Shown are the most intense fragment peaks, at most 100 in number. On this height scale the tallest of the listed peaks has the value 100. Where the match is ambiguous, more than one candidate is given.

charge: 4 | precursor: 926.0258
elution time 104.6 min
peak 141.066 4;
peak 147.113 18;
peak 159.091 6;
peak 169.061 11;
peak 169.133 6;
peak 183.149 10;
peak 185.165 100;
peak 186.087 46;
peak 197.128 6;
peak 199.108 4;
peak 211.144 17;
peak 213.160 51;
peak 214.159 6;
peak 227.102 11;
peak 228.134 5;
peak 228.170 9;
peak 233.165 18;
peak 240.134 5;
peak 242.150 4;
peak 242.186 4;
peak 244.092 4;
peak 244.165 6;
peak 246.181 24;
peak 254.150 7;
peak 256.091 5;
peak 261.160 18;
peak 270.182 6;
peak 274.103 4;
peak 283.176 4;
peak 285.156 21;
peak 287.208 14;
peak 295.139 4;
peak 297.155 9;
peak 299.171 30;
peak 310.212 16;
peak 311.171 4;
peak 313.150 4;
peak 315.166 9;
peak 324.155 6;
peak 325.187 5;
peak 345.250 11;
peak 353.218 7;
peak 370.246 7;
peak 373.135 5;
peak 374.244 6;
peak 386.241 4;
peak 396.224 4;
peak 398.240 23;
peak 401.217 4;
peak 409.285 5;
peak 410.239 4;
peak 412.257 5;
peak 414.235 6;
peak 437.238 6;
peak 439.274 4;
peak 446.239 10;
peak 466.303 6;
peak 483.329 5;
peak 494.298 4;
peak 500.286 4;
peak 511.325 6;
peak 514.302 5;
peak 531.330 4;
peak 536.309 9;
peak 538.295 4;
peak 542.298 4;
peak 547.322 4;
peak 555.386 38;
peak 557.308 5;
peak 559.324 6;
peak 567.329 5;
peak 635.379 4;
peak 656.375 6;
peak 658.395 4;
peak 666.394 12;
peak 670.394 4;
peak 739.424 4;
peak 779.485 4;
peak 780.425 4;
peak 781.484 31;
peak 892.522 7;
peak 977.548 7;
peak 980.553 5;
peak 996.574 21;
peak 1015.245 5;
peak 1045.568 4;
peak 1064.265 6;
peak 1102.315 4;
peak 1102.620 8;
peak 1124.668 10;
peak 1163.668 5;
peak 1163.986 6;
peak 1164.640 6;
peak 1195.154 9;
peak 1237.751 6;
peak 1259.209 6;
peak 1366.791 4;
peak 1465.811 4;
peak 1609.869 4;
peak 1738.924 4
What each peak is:
147.113 → y1
169.133 → internal PV-CO
183.149 → internal PL-CO
185.165 → a2
186.087 → internal GQ
197.128 → internal PV
199.108 → internal PE-CO
211.144 → internal PL
213.160 → b2
227.102 → internal PE
228.134 → internal VQ
228.170 → y2-H2O
233.165 → internal IF-CO
242.150 → internal QI
242.186 → a3
244.092 → internal DQ
246.181 → y2
254.150 → internal GPV
261.160 → internal IF
270.182 → b3
285.156 → internal VGQ
295.139 → internal SQP-H2O
299.171 → internal GQI
310.212 → internal PLV
311.171 → internal GGPV
313.150 → internal SQP
315.166 → internal LGGS
324.155 → internal PEP
325.187 → internal PVQ
345.250 → y3
370.246 → a4
373.135 → internal EDQ
374.244 → internal IFL
398.240 → b4
409.285 → internal PLVV
437.238 → internal PEPL
446.239 → internal GQIF
483.329 → a5
494.298 → b5-NH3
511.325 → b5
536.309 → internal PEPLV
555.386 → y5
635.379 → internal PEPLVV
658.395 → b6
739.424 → y13-NH3²⁺
781.484 → y7
892.522 → y8-NH3
977.548 → y28³⁺
996.574 → y9
1015.245 → y29³⁺
1064.265 → y30³⁺
1124.668 → y10
1195.154 → y22²⁺
1237.751 → y11
1259.209 → y23²⁺
1366.791 → y12
1465.811 → y28²⁺
1609.869 → y14
1738.924 → y15
Match: LVGQIFLGGSIVKGGPVQVLEDQELKSQPEPLVVK - 0.99
Chemical formula: C169H282N42O50
Precursor mass error: -2.0 ppm
Share of listed intensity explained: 77%
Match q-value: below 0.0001
Protein: Methanethiol oxidase (SELENBP1, F7CI32)
Organism: Equus caballus
Observed mass: 3700.074 Da
Stretches of unproven order: L1-V2, G8-V12, G14-L20, D22-Q23, S27-Q28, P29-E30, P31-L32

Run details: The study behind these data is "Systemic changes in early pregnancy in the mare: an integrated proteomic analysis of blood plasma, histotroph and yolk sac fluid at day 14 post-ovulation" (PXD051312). This one is from Equus caballus. The protease used was trypsin. Fragmentation was carried out by HCD.